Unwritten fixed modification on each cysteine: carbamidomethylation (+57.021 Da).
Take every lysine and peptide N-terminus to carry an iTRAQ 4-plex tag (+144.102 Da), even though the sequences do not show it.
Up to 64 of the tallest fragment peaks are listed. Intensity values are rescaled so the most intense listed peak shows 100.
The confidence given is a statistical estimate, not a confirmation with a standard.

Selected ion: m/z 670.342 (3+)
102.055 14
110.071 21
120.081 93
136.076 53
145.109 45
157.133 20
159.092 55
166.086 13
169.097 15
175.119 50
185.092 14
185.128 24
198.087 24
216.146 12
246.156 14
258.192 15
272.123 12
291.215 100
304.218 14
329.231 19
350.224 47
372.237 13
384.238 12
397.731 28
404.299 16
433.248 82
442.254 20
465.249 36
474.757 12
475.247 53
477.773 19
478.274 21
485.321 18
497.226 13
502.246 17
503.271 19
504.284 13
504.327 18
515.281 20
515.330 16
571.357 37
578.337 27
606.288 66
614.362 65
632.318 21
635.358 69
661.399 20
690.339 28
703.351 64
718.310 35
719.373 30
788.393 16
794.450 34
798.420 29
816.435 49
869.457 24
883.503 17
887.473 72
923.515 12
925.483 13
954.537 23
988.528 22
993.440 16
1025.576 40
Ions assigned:
y1: 175.119
y2: 246.156
y4: 503.271
y5: 632.318
y6: 703.351
y7: 816.435
y8: 887.473
y9: 988.528
b1: 216.146
b3: 475.247
b4: 606.288
b5: 719.373
y7-H2O: 798.420
y8-H2O: 869.457
b6-H2O: 788.393
internal AEA: 272.123
imm. E: 102.055
imm. W: 159.092
whole tag: 145.109
Suggested sequence: AVCMLSNTTAIAEAWAR
How sure: near certain, 99%
Other contenders: n/a
Modified residues: only the fixed ones
Chemical formula: C83[13C]3H141N24[15N]O26S2
Calculated monoisotopic mass: 2007.9992 Da
Cleavages seen: 12 of 16
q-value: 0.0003
Measured neutral mass: 2008.004 Da
Order not shown by the fragments: V2-C3, S6-T8, A14-W15

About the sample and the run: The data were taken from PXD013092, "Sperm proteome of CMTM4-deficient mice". Source species: Mus musculus. Recorded for this sample: material: sperm; itraq mix: Cmtm4 knockout and wild type. The sample was digested using trypsin. The mass spectrometer was Q Exactive.